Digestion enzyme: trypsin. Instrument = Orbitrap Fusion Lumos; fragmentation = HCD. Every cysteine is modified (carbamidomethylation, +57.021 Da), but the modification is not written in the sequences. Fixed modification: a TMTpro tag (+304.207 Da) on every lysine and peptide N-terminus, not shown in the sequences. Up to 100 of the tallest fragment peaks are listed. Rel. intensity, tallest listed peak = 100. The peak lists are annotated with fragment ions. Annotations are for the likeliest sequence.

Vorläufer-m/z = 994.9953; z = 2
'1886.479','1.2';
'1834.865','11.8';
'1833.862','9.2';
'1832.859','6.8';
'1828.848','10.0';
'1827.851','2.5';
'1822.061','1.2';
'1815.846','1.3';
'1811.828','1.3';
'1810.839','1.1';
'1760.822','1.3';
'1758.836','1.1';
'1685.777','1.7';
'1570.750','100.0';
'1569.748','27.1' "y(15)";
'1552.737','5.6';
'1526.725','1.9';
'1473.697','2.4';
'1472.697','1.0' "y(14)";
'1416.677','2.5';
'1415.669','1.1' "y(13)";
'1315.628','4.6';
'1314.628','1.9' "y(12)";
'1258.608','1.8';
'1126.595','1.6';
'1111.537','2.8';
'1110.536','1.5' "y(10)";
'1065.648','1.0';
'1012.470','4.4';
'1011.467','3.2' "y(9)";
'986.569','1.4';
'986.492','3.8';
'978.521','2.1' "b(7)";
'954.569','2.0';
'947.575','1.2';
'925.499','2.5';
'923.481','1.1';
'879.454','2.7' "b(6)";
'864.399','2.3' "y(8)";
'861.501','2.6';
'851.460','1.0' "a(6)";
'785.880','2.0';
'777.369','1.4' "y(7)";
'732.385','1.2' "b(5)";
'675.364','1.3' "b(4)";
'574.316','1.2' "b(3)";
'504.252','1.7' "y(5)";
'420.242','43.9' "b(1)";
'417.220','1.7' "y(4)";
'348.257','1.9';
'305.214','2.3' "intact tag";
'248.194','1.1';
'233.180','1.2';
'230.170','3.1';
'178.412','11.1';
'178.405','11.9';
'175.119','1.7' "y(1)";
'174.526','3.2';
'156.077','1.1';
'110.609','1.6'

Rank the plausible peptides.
{"DPGTGFVFSCLSGQGR": 0.99}

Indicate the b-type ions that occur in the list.
b1, b3, b4, b5, b6 and b7.